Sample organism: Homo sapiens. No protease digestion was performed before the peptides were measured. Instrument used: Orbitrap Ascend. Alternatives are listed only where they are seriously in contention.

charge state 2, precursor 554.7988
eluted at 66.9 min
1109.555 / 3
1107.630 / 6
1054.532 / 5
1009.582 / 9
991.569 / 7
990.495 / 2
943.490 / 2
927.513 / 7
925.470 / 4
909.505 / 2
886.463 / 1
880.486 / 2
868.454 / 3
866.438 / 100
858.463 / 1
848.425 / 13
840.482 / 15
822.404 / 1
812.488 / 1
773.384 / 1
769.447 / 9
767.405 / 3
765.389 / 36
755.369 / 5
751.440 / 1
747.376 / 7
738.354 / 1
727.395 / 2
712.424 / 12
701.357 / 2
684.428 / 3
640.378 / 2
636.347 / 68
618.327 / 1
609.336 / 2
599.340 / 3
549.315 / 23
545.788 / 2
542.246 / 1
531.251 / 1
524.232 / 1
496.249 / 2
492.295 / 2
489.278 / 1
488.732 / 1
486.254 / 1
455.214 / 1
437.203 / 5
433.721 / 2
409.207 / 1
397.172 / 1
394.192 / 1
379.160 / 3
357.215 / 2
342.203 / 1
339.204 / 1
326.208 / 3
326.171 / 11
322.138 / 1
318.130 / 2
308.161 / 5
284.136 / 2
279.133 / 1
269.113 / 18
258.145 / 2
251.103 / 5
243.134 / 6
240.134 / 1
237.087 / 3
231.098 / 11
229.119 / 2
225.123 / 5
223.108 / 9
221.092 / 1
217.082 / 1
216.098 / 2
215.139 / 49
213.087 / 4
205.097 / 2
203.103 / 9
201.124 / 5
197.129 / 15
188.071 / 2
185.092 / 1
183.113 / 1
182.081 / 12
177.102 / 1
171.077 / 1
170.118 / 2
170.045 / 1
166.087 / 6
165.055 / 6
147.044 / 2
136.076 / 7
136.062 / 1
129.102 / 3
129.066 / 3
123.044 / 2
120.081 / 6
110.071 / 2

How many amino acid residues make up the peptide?
Peptide length = 10 residues.

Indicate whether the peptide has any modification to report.
No.

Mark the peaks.
182.081 is y(1), 269.113 is y(2), 397.172 is y(4), 258.145 is b(2), 357.215 is b(3), 486.254 is b(4), 599.340 is b(5), 712.424 is b(6), 769.447 is b(7), 840.482 is b(8), 927.513 is b(9), 251.103 is y(2)-H2O, 322.138 is y(3)-H2O, 379.160 is y(4)-H2O, 240.134 is b(2)-H2O, 339.204 is b(3)-H2O, 751.440 is b(7)-H2O, 909.505 is b(9)-H2O, 684.428 is a(6), 812.488 is a(8), 545.788 is prec-H2O²⁺, 136.076 is imm Y

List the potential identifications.
KEVELIGASY (prob. 0.99)
Looks chimeric with: EITESGRIGF (2+), giving 166.087 is y(1), 223.108 is y(2), 243.134 is b(2), 492.295 is y(4), 549.315 is y(5), 636.347 is y(6), 765.389 is y(7), 773.384 is b(7), 866.438 is y(8), 886.463 is b(8), 943.490 is b(9)